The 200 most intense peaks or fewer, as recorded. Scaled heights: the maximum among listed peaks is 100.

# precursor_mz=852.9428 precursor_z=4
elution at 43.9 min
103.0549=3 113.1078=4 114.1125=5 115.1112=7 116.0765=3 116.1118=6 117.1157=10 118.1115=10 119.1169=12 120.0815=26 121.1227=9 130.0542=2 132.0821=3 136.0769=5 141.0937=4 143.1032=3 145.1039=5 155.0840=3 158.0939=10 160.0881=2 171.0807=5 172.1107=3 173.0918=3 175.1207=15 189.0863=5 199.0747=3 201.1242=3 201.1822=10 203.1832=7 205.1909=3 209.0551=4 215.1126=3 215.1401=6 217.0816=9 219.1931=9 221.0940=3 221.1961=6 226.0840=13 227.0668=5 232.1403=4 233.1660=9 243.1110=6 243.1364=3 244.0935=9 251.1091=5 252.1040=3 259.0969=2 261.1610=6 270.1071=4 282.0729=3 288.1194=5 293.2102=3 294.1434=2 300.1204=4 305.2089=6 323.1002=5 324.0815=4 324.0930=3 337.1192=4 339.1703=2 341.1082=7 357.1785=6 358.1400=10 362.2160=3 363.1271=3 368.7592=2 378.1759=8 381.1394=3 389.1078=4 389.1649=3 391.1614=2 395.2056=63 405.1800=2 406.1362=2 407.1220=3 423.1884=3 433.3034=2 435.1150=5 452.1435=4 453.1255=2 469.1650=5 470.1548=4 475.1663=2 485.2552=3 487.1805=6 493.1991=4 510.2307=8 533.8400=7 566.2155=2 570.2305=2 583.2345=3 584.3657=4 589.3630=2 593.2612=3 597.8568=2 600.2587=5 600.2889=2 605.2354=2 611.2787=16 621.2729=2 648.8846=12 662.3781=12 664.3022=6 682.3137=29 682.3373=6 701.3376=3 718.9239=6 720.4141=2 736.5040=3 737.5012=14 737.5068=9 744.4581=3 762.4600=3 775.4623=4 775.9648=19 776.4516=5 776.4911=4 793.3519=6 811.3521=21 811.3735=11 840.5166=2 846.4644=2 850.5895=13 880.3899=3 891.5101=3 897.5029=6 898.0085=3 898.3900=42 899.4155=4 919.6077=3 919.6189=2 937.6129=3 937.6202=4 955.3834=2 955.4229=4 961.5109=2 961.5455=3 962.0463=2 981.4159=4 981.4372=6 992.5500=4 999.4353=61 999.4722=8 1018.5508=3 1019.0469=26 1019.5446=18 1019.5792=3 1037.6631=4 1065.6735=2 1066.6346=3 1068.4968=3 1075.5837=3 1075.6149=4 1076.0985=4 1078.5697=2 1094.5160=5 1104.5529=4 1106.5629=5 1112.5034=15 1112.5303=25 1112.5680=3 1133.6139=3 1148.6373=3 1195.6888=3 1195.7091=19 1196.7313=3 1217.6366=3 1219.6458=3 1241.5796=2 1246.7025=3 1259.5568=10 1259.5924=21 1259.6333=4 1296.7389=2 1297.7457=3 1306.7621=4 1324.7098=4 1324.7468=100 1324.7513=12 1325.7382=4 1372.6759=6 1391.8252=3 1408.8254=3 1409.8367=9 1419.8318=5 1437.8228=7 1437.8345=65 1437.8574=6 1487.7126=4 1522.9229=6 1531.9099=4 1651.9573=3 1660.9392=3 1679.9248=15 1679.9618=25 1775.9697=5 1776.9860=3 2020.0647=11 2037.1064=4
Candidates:
* [+304.2054]-K[+304.2054]LSEEEILENQDLFLTSEATDYGR (0.99)
Modified residues: an iTRAQ 8-plex tag on the N-terminus and an iTRAQ 8-plex tag on K1 | Monoisotopic mass: 3407.7558 Da | Precursor mass error: -4.0 ppm | Matched intensity: 56% | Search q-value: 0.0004 | Protein match: Reticulocalbin-2 (Rcn2, Q8BP92) | Protein's organism: Mus musculus
What each peak is: tag reporter 113.1078, tag reporter 114.1125, tag reporter 115.1112, tag reporter 116.1118, tag reporter 117.1157, tag reporter 118.1115, tag reporter 119.1169, tag reporter 121.1227, imm Y 136.0769, y1-NH3 158.0939, internal AT 173.0918, y1 175.1207, internal TS 189.0863, internal LS 201.1242, y2-NH3 215.1126, internal LT 215.1401, internal SE 217.0816, internal YG 221.0940, internal EN-H2O 226.0840, y2 232.1403, internal LF-CO 233.1660, internal EN 244.0935, internal LF 261.1610, internal SEA-H2O 270.1071, internal SEA 288.1194, internal LEN 357.1785, y3-NH3 378.1759, internal TSEA 389.1649, y3 395.2056, internal SEEE 475.1663, internal ENQD 487.1805, y4-NH3 493.1991, y4 510.2307, b4++ 533.8400, b5-H2O++ 589.3630, y5-H2O 593.2612, y5 611.2787, y6-H2O 664.3022, y6 682.3137, b1 737.5068, b8++ 775.9648, y7-H2O 793.3519, y7 811.3521, b2 850.5895, y8-H2O 880.3899, b10++ 897.5029, b10++ isotope 898.0085, y8 898.3900, b3-H2O 919.6189, b3 937.6202, b11++ 961.5455, b11++ isotope 962.0463, y9-H2O 981.4372, y9 999.4353, b12++ 1019.0469, b12++ isotope 1019.5446, b13++ 1075.6149, y10-H2O 1094.5160, y10 1112.5303, b5 1195.7091, y11-H2O 1241.5796, y11 1259.5924, b6-H2O 1306.7621, b6 1324.7513, y12 1372.6759, a7 1409.8367, b7-H2O 1419.8318, b7 1437.8345, y13 1487.7126, b9 1679.9618, b10-H2O 1775.9697, b10-H2O isotope 1776.9860, b12-NH3 2020.0647, b12 2037.1064

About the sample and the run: Sampled organism(s): Mus musculus. Sample details: material: cultured fibroblast cells; time: 24 h treatment; medium: DMEM with 10% fetal bovine serum; mixed in run: normal NIH-3T3 and Ras-transformed NIH-3T3 cells treated with vehicle (DMSO), geldanamycin, PU-H71 or pochoxime A. The protein sample was treated with trypsin for digestion. Note that the instrument was TripleTOF 5600.